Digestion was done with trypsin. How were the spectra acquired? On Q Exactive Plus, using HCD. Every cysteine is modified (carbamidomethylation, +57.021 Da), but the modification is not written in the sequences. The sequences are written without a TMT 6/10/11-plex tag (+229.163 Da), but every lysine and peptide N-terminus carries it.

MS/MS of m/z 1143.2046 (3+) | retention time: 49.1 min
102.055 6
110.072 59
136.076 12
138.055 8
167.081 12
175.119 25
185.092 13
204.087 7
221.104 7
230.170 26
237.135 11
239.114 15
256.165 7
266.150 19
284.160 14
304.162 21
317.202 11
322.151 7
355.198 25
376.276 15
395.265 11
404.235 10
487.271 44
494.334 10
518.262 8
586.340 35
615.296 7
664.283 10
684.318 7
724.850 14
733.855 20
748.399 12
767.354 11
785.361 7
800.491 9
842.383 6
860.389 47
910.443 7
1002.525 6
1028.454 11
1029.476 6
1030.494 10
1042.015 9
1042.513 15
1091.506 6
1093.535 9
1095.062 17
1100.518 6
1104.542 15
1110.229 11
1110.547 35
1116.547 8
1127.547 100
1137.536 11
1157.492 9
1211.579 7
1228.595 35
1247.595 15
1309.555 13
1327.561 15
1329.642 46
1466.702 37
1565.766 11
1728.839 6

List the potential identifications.
1. SST(ph)VTGGEESTPSVAYVHTTPGLPSGWEER: probable
2. SS(ph)TVTGGEESTPSVAYVHTTPGLPSGWEER: unlikely
The fragments leave the site open.

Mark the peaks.
175.119 -> y1; 304.162 -> y2; 860.389 -> y7; 1030.494 -> y9; 1127.547 -> y10; 1228.595 -> y11; 1329.642 -> y12; 1466.702 -> y13; 733.855 -> y13^2; 1565.766 -> y14; 1728.839 -> y15; 1042.015 -> y19^2; 317.202 -> b1; 404.235 -> b2; 684.318 -> b4; 785.361 -> b5; 842.383 -> b6; 1028.454 -> b8; 1157.492 -> b9; 1211.579 -> y11-NH3; 724.850 -> y13-H2O^2; 487.271 -> b3-H3PO4; 586.340 -> b4-H3PO4; 767.354 -> b5-H2O; 1247.595 -> b11-H3PO4; 1327.561 -> b11-H2O; 1091.506 -> b19-H2O^2; 1110.547 -> precursor-H3PO4^3; 167.081 -> PS-H2O internal; 185.092 -> PS internal; 221.104 -> HT-H2O internal; 237.135 -> VH internal; 239.114 -> HT internal; 266.150 -> PSV-H2O internal; 284.160 -> PSV internal; 355.198 -> PSVA internal; 518.262 -> PSVAY internal; 102.055 -> imm. E; 110.072 -> imm. H; 136.076 -> imm. Y; 230.170 -> tag ion; 1042.513 -> y19^2 isotope

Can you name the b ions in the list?
b1, b2, b4, b5, b6, b8 and b9.

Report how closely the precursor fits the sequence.
The error is +2.9 ppm relative to the theoretical m/z of 1143.2013.